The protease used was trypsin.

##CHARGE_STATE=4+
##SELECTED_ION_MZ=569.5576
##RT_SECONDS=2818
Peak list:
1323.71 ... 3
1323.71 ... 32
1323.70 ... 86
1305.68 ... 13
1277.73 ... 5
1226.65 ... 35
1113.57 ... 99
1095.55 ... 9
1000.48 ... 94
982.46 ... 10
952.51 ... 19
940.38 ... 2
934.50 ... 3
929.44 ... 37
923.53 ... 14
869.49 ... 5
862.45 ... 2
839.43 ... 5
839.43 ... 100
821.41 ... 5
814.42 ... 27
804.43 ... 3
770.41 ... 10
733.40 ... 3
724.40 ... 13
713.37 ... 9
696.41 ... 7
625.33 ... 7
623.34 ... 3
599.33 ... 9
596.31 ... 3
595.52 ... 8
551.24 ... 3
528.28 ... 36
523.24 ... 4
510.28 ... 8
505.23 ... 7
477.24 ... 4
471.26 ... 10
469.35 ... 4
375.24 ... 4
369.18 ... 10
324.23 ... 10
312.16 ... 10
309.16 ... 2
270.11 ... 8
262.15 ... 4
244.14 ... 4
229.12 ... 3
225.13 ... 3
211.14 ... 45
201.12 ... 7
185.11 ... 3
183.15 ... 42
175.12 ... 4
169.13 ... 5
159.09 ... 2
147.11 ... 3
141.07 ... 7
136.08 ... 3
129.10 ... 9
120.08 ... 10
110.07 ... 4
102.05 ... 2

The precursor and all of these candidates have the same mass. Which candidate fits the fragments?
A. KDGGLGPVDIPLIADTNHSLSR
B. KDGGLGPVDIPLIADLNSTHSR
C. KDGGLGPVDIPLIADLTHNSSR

A

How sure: near certain
What each peak is: {"y1+": 175.12, "y2+": 262.15, "y3+": 375.24, "y5+": 599.33, "y6+": 713.37, "y7+": 814.42, "y8+": 929.44, "y9+": 1000.48, "y10+": 1113.57, "y11+": 1226.65, "y12+": 1323.70, "b5+": 471.26, "b6+": 528.28, "b7+": 625.33, "b8+": 724.40, "b9+": 839.43, "b10+": 952.51, "y2-H2O+": 244.14, "y9-H2O+": 982.46, "y10-H2O+": 1095.55, "y12-H2O+": 1305.68, "b9-H2O+": 821.41, "b10-H2O+": 934.50, "a8+": 696.41, "internal-IP-CO": 183.15, "internal-SL": 201.12, "internal-IP": 211.14, "internal-IPL": 324.23, "internal-GPVD": 369.18, "imm. H": 110.07}